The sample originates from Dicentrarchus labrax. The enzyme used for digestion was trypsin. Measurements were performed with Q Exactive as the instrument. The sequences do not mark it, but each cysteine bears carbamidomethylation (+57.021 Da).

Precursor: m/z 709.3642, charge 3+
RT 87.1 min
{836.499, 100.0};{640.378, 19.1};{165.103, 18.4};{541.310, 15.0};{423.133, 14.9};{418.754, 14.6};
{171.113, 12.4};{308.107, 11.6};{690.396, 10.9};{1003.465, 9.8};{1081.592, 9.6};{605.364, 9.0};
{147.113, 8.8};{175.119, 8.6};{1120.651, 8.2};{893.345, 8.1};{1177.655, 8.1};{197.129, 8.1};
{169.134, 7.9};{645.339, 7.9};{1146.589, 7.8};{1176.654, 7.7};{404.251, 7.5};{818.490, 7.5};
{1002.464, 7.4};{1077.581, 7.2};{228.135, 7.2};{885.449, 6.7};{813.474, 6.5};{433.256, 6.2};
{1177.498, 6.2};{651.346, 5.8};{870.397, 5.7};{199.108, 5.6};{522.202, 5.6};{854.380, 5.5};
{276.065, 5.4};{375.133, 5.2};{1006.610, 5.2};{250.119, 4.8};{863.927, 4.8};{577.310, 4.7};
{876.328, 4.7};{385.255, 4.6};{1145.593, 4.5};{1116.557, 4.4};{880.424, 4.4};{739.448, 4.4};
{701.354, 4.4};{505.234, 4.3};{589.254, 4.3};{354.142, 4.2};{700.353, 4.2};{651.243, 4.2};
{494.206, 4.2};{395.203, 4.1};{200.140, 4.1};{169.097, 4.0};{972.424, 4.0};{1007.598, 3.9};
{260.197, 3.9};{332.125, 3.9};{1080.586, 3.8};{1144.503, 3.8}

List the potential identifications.
1. FCDVEQNLNGIPVVHSGLK (confidence 99%)

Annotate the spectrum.
147.113  y1
260.197  y2
404.251  y4
541.310  y5
640.378  y6
739.448  y7
836.499  y8
418.754  y8^2
1006.610  y10
1120.651  y11
308.107  b2
423.133  b3
522.202  b4
651.243  b5
893.345  b7
1177.498  b10
818.490  y8-H2O
876.328  b7-NH3
494.206  a4
169.134  internal PV-CO
171.113  internal GI
197.129  internal PV
200.140  internal NL-CO
228.135  internal NL
276.065  internal CD
375.133  internal CDV
395.203  internal HSGL
433.256  internal PVVH
577.310  internal PVVHSG

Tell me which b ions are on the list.
b2, b3, b4, b5, b7 and b10.

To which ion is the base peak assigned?
m/z 836.499 is due to y8, that is, the last 8 residues (PVVHSGLK), charge 1+.

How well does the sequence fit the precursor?
The error is +3.8 ppm, given a calculated m/z of 709.3615.